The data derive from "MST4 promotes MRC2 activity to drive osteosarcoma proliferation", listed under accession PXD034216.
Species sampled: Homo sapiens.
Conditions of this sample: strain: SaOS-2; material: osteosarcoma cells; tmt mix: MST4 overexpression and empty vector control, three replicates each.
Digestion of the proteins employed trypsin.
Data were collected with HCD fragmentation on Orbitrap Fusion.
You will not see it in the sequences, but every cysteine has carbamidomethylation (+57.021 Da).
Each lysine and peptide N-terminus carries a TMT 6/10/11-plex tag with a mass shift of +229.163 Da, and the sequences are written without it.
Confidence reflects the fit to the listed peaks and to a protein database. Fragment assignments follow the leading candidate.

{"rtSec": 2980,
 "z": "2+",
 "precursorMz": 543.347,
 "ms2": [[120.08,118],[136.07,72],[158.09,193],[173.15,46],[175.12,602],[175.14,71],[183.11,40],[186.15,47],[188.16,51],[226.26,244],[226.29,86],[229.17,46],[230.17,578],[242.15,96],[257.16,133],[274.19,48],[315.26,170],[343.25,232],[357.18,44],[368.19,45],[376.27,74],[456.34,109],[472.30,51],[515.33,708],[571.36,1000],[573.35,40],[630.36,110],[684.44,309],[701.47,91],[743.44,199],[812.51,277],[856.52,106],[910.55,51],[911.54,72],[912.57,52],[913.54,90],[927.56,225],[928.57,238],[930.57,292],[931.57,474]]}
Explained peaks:
175.12: y1 +R
274.19: y2 +V
515.33: y4 +LQ
630.36: y5 +D
743.44: y6 +L
343.25: b1 +L
456.34: b2 +L
571.36: b3 +D
684.44: b4 +L
812.51: b5 +Q
158.09: y1-NH3
257.16: y2-NH3
315.26: a1
242.15: internal LQ
357.18: internal DLQ
230.17: tag ion
Candidate peptides: {"LLDLQVR": 0.99}
Monoisotopic mass: 1084.6807 Da | Matched intensity: 64% | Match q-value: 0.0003 | Protein: Nesprin-3 (SYNE3, Q6ZMZ3) | Residues: 564-570 | Precursor neutral mass: 1084.679 Da